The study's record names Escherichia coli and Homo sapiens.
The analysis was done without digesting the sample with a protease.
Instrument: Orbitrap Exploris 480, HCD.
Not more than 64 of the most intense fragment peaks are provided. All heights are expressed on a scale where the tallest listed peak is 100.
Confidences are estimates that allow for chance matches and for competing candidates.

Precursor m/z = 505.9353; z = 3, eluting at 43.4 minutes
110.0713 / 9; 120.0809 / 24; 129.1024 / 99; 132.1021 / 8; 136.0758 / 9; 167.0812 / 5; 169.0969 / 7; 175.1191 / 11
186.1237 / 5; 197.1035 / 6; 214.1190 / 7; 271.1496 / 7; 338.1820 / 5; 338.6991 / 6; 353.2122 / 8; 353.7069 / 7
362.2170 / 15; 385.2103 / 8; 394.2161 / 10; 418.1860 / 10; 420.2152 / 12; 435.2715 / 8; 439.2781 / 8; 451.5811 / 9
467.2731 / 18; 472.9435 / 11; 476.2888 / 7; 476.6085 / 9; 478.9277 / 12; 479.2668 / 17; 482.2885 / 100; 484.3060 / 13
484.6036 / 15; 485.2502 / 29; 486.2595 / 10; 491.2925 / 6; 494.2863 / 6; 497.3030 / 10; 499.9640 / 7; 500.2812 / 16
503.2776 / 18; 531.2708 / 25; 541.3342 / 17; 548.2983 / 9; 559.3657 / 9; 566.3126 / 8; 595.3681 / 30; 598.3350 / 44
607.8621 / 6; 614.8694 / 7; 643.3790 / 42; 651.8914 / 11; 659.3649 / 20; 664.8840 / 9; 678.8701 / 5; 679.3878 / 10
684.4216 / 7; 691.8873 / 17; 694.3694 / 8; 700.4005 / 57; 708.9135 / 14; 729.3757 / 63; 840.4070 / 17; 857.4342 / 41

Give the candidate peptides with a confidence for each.
NRM(+15.99)LKQMLFRY [secure]

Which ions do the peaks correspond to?
338.18  y2
485.25  y3
598.34  y4
729.38  y5
857.43  y6
271.15  b2
418.19  b3
531.27  b4
659.36  b5
394.22  b6++
840.41  y6-NH3
467.27  b4-CH4SO
595.37  b5-CH4SO
385.21  b6-H2O++
503.28  a4
484.60  precursor-CH4SO+++
548.30  internal MLFR
120.08  imm. F
136.08  imm. Y